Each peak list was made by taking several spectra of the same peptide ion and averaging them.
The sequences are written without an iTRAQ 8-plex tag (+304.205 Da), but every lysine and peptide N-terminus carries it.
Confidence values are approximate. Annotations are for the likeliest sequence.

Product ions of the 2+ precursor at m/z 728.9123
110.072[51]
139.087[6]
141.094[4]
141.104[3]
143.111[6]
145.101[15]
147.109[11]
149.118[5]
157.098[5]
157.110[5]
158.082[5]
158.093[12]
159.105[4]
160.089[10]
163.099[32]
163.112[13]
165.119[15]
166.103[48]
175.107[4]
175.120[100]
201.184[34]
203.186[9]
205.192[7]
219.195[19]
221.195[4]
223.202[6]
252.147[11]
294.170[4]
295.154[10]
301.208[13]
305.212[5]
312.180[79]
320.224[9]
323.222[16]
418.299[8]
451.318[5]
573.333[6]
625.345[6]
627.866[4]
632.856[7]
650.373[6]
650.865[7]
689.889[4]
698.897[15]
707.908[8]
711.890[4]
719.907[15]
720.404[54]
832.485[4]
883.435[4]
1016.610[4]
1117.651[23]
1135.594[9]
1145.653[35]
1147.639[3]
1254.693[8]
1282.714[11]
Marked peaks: y1 +R = 175.12 | y2 +H = 312.18 | y5 +LAE = 625.35 | y7 +EE = 883.44 | b1 +L = 418.30 | b4 +REE = 832.49 | b6 +LA = 1016.61 | b7 +E = 1145.65 | b7 2+ = 573.33 | b8 +H = 1282.71 | y1-H2O = 157.11 | y1-NH3 = 158.09 | y2-H2O = 294.17 | y2-NH3 = 295.15 | b8-H2O 2+ = 632.86 | a7 = 1117.65 | p-H2O 2+ = 719.91 | p-NH3 2+ = 720.40 | imm. H = 110.07 | cleaved tag = 305.21
First choice: LREELAEHR
Confidence in the match: 99%
PTMs: only the fixed ones
Formula: C55[13C]7H105N20[15N]O19
Monoisotopic mass: 1455.8101 Da
Bond coverage: 6 of 8

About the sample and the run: Sample source (organism): Escherichia coli. MS2 fragmentation method: HCD.